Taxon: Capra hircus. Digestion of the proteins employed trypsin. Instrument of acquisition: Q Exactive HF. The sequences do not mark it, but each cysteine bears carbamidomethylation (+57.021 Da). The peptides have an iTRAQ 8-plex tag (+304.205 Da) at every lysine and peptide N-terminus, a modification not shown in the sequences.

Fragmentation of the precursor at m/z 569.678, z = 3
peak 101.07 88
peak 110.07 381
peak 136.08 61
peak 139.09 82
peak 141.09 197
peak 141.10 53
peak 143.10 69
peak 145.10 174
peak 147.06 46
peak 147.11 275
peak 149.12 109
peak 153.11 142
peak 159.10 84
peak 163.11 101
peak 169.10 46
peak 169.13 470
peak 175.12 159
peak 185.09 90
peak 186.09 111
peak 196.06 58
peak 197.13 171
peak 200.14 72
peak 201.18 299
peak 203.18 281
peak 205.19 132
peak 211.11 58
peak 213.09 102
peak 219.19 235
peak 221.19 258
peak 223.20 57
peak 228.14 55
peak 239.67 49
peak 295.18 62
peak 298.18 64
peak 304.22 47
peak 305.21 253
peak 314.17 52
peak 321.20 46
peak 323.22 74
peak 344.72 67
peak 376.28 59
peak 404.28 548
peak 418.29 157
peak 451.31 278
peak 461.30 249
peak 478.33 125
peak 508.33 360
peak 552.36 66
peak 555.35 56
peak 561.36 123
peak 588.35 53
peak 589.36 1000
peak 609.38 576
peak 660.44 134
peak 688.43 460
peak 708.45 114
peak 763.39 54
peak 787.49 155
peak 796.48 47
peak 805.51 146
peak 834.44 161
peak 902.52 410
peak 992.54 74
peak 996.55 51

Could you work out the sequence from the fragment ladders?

Neutral precursor mass: 1706.012 Da, from m/z 569.678 at charge 3+.

y series, read from the C-terminus, starting from water plus a proton (19.018):
y1 451.31: +432.29 = K(+304.21)
y2 508.33: +57.02 = G
y3 609.38: +101.05 = T
y4 708.45: +99.07 = V
y5 805.51: +97.06 = P
Intact peptide (MH+) less the final y ion: 901.51 = a gap of unknown composition

The b-ion series, read from the N-terminus, with a start of 1.007 (one proton):
b1 404.28: +403.27 = V with the terminal +304.21
b2 461.30: +57.02 = G
b3 589.36: +128.06 = Q
b4 688.43: +99.07 = V
b5 787.49: +99.06 = V
b6 902.52: +115.03 = D

The match is the peptide VGQVVDPVTGK. Its calculated mass is 1706.019 Da.

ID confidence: 99%
Peak labels: y1 = 451.31, y2 = 508.33, y3 = 609.38, y4 = 708.45, y5 = 805.51, b1 = 404.28, b2 = 461.30, b3 = 589.36, b4 = 688.43, b5 = 787.49, b6 = 902.52, a1 = 376.28, a3 = 561.36, internal PV-CO = 169.13, internal GQ = 186.09, internal PV = 197.13, internal VVD = 314.17, immonium Q = 101.07, intact tag = 305.21